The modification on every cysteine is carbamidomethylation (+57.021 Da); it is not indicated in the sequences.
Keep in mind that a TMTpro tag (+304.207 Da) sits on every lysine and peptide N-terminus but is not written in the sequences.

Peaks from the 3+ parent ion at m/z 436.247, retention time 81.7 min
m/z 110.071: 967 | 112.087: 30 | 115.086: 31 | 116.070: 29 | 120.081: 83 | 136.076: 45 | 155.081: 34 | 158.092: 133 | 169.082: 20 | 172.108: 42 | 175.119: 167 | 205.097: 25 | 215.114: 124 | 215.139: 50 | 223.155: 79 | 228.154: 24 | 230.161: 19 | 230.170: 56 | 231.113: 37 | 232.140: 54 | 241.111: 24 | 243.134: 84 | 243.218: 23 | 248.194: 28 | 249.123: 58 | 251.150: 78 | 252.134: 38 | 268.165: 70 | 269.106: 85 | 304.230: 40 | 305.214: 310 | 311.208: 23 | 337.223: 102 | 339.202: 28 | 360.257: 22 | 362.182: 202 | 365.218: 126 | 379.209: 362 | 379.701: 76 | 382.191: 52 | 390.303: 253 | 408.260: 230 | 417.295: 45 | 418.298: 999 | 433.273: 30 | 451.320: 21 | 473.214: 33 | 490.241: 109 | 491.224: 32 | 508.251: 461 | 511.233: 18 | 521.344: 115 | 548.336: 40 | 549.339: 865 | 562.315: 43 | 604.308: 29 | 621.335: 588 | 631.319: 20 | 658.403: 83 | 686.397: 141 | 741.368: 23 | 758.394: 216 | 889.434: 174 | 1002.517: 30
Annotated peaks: imm H (110.07), imm R-NH3 (112.09), imm F (120.08), y1-NH3 (158.09), y1 (175.12), int. FG (205.10), y2-NH3 (215.11), int. LE-CO (215.14), int. HL-CO (223.16), y2 (232.14), int. MH-CO (241.11), int. LE (243.13), int. HL (251.15), int. MH (269.11), tag ion (305.21), y3-NH3 (362.18), y3 (379.21), y6++ (379.70), int. MHL (382.19), a1 (390.30), b1 (418.30), y4-H2O (490.24), y4-NH3 (491.22), y4 (508.25), int. MHLE (511.23), a2 (521.34), b2 (549.34), y5-NH3 (604.31), y5 (621.34), a3 (658.40), b3 (686.40), y6-NH3 (741.37), y6 (758.39), y7 (889.43)
Possible identities:
1. LMHLEFGR [very high]
Modifications: only the fixed ones; Chemical formula: C53[13C]7H96N14[15N]2O14S; Calculated monoisotopic mass: 1305.7188 Da; Intensity explained: 84%; Bonds covered: 7 of 7; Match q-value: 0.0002; Taxon: Mus musculus; Order taken from the database: none

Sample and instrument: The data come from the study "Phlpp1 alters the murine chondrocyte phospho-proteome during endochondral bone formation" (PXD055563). The sample is from Mus musculus. Conditions of this sample: material: chondrocytes; extract: total protein (unenriched); fraction: 02. Proteolysis: trypsin. Which instrument? Orbitrap Fusion Lumos.